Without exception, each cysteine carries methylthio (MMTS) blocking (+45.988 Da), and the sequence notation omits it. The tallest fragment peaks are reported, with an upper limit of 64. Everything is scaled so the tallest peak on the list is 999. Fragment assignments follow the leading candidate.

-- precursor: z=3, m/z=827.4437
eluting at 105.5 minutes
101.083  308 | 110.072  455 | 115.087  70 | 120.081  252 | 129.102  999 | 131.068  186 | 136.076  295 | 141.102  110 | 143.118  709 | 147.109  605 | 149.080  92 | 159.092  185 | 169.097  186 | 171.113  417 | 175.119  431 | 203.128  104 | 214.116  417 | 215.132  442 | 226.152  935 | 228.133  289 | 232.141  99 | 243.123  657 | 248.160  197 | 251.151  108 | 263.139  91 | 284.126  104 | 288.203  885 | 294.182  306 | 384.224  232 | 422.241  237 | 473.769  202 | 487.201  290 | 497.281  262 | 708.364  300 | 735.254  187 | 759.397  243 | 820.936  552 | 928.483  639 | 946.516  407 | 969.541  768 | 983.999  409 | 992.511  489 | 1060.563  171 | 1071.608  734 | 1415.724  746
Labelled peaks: 129.102 (y1-H2O), 1415.724 (y12), 143.118 (a2), 928.483 (y17^2), 820.936 (y14^2), 992.511 (y18^2), 171.113 (b2), 983.999 (y18-NH3^2), 294.182 (y2), 708.364 (y12^2), 120.081 (imm F), 422.241 (y3), 384.224 (b4), 473.769 (y8^2)
Leading candidate: GIVNLQSGAPKPEENPSLNIQFK
Assignment confidence: probable, 90%
Modifications: none; Calculated mass: 2479.3071 Da; Error: +0.9 ppm; Matched intensity: 39%; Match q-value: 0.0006; Measured neutral mass: 2479.309 Da; Stretches of unproven order: G1-I2, V3-N4, S7-A9, P10-K11, P12-N15, P16-I20, F22-K23

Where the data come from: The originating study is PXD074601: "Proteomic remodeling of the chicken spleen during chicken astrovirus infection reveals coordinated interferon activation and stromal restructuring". The sample derives from Gallus gallus. Sample conditions: strain: specific-pathogen-free White Leghorn; material: spleen; time: 4 days post-infection. Peptides were generated by digestion with trypsin. Instrument for these spectra: Q Exactive.